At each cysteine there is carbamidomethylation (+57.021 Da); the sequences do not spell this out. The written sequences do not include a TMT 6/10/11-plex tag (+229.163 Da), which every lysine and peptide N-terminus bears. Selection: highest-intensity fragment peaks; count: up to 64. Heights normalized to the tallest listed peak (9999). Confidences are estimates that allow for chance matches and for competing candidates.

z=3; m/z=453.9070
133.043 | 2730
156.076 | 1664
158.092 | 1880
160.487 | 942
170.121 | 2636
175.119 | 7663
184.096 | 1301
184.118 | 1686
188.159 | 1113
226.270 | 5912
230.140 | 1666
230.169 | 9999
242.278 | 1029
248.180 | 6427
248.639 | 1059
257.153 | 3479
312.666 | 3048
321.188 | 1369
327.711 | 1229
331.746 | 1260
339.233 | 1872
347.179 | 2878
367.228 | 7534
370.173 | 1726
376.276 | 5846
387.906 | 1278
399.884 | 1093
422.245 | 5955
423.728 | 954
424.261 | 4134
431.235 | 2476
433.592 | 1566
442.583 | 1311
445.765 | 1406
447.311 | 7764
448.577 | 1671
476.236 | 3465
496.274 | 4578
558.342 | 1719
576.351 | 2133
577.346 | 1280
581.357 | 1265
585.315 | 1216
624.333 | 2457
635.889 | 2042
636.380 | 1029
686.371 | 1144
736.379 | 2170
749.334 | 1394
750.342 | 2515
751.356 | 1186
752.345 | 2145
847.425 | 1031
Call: HEQCEAK [0.99]
Chemical formula: C51[13C]8H96N14[15N]2O18S
Theoretical neutral mass: 1358.7018 Da
Explained intensity: 40%
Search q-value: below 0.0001
Species: Homo sapiens
Measured neutral mass: 1358.699 Da
Peak annotations: 133.043 = immonium C(cam), 184.118 = b1++, 230.169 = whole tag, 248.639 = b2++, 312.666 = b3++, 339.233 = a1, 367.228 = b1, 376.276 = y1, 423.728 = y5-H2O++, 447.311 = y2, 496.274 = b2, 558.342 = y3-H2O, 576.351 = y3, 624.333 = b3, 736.379 = y4, 847.425 = y5-NH3

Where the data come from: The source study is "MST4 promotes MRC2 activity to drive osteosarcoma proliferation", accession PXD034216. Sample species: Homo sapiens. The sample: strain: SaOS-2; material: osteosarcoma cells; tmt mix: MST4 overexpression and empty vector control, three replicates each. Digestion enzyme: trypsin. The peptide ions were fragmented by HCD; the mass spectrometer was Orbitrap Fusion.